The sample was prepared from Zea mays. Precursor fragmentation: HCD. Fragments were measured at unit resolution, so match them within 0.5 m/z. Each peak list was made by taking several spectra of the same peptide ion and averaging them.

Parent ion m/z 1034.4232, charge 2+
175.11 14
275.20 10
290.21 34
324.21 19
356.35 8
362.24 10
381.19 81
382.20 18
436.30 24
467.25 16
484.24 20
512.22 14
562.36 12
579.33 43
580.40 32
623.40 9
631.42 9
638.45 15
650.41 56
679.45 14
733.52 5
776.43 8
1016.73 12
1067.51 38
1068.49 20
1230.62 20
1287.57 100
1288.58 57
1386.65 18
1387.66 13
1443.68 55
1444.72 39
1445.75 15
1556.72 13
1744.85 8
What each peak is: y2 275.20, y3 362.24, y5 579.33, y6 650.41, y10 1067.51, y11 1230.62, y12 1287.57, y13 1386.65, y14 1443.68, y15 1556.72, y17 1744.85, b2 324.21, b3 381.19, b4 512.22, y5-NH3 562.36, a4 484.24, b3 13C 382.20, y10 13C 1068.49, y12 13C 1288.58, y13 13C 1387.66, y14 13C 1444.72
Peptide matches: {"YC[Carbamidomethyl]GMLGVGYGDNMAC[Carbamidomethyl]GSQK": 0.99}
Monoisotopic mass: 2066.8318 Da; Intensity explained: 76%